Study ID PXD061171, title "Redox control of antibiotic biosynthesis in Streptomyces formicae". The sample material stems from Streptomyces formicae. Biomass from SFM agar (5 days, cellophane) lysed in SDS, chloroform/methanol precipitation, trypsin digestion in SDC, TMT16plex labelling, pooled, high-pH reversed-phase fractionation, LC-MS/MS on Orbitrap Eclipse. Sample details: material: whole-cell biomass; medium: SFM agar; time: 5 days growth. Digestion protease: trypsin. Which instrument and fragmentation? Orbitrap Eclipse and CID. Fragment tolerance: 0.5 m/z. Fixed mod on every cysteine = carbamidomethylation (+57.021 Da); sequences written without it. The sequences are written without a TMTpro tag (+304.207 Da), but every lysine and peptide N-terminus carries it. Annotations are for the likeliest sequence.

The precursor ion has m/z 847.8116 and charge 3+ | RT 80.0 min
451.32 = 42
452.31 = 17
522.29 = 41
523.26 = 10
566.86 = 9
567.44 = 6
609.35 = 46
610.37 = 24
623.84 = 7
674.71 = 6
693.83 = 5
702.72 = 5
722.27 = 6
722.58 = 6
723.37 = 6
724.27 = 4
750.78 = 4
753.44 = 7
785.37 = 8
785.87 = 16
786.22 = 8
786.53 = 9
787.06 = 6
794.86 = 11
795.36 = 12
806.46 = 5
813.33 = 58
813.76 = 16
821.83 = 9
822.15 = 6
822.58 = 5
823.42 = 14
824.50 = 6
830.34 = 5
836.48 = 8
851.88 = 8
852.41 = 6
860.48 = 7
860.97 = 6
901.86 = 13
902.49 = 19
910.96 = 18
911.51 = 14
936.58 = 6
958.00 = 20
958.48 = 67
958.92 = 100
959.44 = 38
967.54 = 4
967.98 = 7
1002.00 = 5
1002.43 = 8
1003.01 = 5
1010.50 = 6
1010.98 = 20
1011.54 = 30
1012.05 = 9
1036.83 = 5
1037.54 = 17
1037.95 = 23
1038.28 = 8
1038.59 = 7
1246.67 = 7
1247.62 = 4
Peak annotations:
| m/z | ion |
|---|---|
| 451.32 | y1 +K |
| 522.29 | y2 +A |
| 609.35 | y3 +S |
| 722.58 | y4 +L |
| 823.42 | y5 +T |
| 936.58 | y6 +I |
| 1037.54 | y7 +T |
| 566.86 | b8²⁺ |
| 910.96 | b15²⁺ |
| 1010.98 | b17²⁺ +LS |
| 806.46 | y5-NH3 |
| 958.00 | b16-H2O²⁺ |
| 452.31 | y1 isotope |
| 523.26 | y2 isotope |
| 610.37 | y3 isotope |
| 824.50 | y5 isotope |
Candidate: ANCPVSQALTGTTITLSAK
P(correct): 0.90
Alternative assignments: n/a
Mods: only the fixed ones
Precursor error: +0.0 ppm
Bond coverage: 8 of 18
Source protein: Organic hydroperoxide resistance protein (KY5_6875, A0A291QKA8)
Residues: 121-139
Organism: Streptomyces formicae
Neutral mass: 2540.413 Da
Residues whose order the peaks leave open: A1-A8, L9-T12